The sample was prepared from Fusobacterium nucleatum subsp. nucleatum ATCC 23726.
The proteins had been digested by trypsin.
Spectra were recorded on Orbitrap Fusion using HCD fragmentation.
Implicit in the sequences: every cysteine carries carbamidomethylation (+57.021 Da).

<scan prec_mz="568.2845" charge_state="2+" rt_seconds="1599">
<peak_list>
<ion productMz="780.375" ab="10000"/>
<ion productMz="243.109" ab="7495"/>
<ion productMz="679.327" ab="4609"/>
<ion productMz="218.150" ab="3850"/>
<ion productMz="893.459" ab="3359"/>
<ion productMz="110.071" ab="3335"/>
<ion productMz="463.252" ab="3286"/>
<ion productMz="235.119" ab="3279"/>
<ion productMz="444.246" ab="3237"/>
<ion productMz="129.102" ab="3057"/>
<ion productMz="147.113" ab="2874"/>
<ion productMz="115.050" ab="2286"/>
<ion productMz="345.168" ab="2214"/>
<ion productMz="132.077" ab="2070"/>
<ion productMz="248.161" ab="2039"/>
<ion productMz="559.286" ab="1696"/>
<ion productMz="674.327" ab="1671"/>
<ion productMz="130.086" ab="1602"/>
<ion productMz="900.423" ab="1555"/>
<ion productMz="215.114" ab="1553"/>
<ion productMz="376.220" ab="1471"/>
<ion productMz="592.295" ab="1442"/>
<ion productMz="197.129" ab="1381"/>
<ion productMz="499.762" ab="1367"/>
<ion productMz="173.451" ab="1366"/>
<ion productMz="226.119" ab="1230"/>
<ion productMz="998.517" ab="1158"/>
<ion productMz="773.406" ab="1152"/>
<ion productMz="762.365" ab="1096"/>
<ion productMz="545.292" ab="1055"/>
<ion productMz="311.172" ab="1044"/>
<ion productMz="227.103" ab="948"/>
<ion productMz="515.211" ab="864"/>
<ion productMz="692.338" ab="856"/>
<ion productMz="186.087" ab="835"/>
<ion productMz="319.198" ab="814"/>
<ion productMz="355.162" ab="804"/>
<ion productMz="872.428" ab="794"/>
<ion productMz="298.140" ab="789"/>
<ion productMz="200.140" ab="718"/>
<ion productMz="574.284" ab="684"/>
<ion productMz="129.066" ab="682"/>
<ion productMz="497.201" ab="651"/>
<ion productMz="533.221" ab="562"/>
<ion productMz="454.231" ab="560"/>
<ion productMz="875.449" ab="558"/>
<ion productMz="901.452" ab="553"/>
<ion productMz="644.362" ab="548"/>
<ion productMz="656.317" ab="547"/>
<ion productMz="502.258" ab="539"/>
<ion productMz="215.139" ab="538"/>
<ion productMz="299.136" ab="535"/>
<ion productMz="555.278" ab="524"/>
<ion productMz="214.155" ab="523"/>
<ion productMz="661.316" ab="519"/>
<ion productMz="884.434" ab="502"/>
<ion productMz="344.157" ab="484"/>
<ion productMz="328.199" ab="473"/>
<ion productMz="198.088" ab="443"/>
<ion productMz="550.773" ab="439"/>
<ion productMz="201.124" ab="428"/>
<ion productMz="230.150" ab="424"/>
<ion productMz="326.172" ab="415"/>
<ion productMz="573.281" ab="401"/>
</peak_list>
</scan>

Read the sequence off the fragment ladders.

The precursor at m/z 568.2845, charge 2+, has a neutral mass of 1134.554 Da.

Take water plus a proton (19.018) as the start and read the y series from the C-terminus:
y1 147.113: +128.095 = K
y2 248.161: +101.048 = T
y3 319.198: +71.037 = A
y4 376.220: +57.022 = G
y5 463.252: +87.032 = S
y6 592.295: +129.043 = E
y7 679.327: +87.032 = S
y8 780.375: +101.048 = T
y9 893.459: +113.084 = L/I
Mass difference, last y ion to MH+: 242.10 = a gap that could be N + Q

b-ion ladder, read starting at the N-terminus, from a single proton (1.007):
b 115.050: +114.043 = perhaps N, or G + G
b 243.109: +128.059 = Q

Partial sequence: {114.043}QLTSESGATK. L = Leu or Ile.

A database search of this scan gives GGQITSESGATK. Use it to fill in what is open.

114.043 Da is GG, whose residues add up to 114.043.
Calculated mass 1134.552 Da; observed 1134.554 Da.

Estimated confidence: confident
Peak assignments:
y8+	780.375
b3+	243.109
y7+	679.327
y9+	893.459
y5+	463.252
y1-H2O+	129.102
y1+	147.113
b2+	115.050
y2+	248.161
y1-NH3+	130.086
a3+	215.114
y4+	376.220
y6+	592.295
internal IT-H2O	197.129
y8-H2O+	762.365
internal GQ	186.087
y3+	319.198
y6-H2O+	574.284
internal GA	129.066
y9-H2O+	875.449
y10-H2O++	502.258
internal IT	215.139
y7-H2O+	661.316
y2-H2O+	230.150